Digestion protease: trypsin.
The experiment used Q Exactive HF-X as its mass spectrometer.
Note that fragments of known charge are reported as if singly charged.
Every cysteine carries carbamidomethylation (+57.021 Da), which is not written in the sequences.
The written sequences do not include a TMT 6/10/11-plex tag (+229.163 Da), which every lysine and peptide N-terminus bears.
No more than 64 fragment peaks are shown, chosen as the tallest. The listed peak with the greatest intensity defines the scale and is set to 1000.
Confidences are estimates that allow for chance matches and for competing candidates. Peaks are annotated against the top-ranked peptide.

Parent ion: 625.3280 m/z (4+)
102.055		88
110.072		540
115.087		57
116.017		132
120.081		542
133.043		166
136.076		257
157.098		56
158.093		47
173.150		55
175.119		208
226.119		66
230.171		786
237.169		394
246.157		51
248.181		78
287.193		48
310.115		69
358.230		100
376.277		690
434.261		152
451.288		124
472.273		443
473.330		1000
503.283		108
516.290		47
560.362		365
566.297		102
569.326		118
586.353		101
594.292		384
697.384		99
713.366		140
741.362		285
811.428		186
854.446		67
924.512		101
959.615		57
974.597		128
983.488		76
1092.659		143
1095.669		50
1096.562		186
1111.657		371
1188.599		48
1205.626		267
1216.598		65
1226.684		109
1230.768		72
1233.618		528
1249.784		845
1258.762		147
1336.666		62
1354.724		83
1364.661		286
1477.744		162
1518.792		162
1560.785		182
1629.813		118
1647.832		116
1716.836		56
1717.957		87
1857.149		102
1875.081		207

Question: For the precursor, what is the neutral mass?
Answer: Multiplying (m/z − 1.00728) by 4 gives a neutral mass of 2497.283 Da.

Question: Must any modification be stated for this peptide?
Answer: Negative.

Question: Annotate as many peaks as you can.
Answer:
ion	m/z
immonium H	110.072
immonium C(cam)	133.043
internal PQ	226.119
intact tag	230.171
y2(2+)	237.169
internal GDH	310.115
b1	358.230
y1	376.277
b2	472.273
y2	473.330
y3	560.362
b3	569.326
b4	697.384
b5	811.428
b6	924.512
b8	1096.562
a9	1205.626
b9-NH3	1216.598
b9	1233.618
a10	1336.666
b10	1364.661
b11	1477.744
b12-H2O	1560.785

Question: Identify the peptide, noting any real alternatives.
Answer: QNPQNIGDHMLTCSLSPK
Estimated probability: 0.99